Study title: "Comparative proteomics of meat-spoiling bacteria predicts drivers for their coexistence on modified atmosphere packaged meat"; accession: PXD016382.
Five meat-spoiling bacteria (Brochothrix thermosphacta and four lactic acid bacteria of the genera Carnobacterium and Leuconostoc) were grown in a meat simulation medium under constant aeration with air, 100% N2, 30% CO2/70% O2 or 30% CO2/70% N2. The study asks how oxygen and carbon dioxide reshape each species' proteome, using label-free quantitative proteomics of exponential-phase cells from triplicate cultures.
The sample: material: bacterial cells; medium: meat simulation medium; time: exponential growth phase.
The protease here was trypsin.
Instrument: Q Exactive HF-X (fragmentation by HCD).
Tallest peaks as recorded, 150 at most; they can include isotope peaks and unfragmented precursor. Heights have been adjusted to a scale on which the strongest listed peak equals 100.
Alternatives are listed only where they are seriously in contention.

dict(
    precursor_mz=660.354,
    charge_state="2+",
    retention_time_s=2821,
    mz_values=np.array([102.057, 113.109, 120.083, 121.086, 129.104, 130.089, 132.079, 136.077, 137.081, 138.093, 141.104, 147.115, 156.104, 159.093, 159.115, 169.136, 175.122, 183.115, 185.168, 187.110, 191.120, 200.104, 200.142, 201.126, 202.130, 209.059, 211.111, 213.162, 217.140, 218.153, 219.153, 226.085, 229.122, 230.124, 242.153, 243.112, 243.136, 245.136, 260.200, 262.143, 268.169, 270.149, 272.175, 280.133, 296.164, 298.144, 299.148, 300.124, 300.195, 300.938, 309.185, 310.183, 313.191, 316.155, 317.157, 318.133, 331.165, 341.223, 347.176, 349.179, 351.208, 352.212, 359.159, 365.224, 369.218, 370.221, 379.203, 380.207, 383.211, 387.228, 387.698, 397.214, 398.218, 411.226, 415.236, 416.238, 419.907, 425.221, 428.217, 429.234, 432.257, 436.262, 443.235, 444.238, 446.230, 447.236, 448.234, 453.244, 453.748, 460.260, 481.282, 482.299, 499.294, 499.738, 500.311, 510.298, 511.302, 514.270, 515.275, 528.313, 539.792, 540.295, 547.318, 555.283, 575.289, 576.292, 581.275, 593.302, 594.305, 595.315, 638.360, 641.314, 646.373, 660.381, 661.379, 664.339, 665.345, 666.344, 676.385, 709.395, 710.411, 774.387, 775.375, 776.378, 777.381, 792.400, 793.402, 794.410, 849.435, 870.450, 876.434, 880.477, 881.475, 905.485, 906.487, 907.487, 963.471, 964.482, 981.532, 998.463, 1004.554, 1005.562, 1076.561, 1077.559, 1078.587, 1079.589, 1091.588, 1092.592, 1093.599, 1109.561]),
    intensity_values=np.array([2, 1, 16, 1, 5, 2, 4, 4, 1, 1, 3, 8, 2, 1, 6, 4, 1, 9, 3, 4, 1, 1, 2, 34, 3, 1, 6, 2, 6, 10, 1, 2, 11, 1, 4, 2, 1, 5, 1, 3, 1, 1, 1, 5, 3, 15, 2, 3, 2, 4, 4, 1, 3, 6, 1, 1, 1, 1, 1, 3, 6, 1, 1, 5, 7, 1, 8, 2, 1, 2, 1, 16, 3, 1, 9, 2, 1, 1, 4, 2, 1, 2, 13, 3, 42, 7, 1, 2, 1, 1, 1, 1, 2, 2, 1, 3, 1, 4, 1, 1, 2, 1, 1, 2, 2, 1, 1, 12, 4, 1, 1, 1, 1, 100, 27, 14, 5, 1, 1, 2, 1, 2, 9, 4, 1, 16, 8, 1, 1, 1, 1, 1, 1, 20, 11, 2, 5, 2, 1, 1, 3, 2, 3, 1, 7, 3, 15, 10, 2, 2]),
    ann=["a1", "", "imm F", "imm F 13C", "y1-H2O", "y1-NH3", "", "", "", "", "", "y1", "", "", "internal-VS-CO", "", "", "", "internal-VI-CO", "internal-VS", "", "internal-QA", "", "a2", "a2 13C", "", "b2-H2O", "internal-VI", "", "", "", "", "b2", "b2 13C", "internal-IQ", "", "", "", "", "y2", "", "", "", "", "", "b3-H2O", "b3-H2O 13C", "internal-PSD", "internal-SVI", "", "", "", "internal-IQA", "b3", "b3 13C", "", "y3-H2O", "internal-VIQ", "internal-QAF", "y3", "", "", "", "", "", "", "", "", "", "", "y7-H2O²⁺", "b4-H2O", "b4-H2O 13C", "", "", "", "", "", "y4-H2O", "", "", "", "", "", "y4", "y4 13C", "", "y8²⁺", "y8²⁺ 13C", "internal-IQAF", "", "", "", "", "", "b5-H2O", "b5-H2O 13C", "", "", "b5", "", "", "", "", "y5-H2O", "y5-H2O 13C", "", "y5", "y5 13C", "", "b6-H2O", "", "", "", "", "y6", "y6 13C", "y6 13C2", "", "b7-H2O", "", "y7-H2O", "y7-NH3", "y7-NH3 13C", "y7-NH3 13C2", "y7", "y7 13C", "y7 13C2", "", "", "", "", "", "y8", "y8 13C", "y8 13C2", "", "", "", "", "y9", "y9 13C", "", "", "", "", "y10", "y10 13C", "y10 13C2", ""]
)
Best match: EVSVIQAFPSDK (99%)
Mods: none
Molecular formula: C59H94N14O20
Explained intensity: 53%
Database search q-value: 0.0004
Measured neutral mass: 1318.693 Da